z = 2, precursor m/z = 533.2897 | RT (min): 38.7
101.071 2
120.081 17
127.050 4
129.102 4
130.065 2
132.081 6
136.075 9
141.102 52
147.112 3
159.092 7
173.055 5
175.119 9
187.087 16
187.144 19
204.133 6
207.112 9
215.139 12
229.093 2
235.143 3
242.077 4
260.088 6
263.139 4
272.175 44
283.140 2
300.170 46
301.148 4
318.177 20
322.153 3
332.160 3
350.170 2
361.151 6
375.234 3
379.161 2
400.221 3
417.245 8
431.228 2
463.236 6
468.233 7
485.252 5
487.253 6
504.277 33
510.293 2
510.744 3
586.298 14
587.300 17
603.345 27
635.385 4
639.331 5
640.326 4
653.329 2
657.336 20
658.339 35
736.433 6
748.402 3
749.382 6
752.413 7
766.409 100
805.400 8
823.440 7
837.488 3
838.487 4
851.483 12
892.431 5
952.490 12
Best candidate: LWYVSVNGK (99%)
PTMs: none
Theoretical neutral mass: 1064.5655 Da
Error: -0.6 ppm
Share of listed intensity explained: 51%
Cleavages seen: 8 of 8
Neutral mass: 1064.565 Da
Residues whose order the peaks leave open: none
Assignments: 129.102 [y1-H2O] | 136.075 [imm Y] | 147.112 [y1] | 159.092 [imm W] | 204.133 [y2] | 235.143 [int YV-CO] | 263.139 [int YV] | 272.175 [a2] | 300.170 [b2] | 301.148 [y3-NH3] | 318.177 [y3] | 332.160 [int YVS-H2O] | 350.170 [int YVS] | 400.221 [y4-NH3] | 417.245 [y4] | 463.236 [b3] | 468.233 [y8-NH3++] | 487.253 [y5-NH3] | 504.277 [y5] | 603.345 [y6] | 748.402 [b6] | 749.382 [y7-NH3] | 766.409 [y7] | 952.490 [y8]

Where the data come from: Sample details: run type: standard. Ion dissociation was performed by HCD. Sample: chemically synthesised peptides.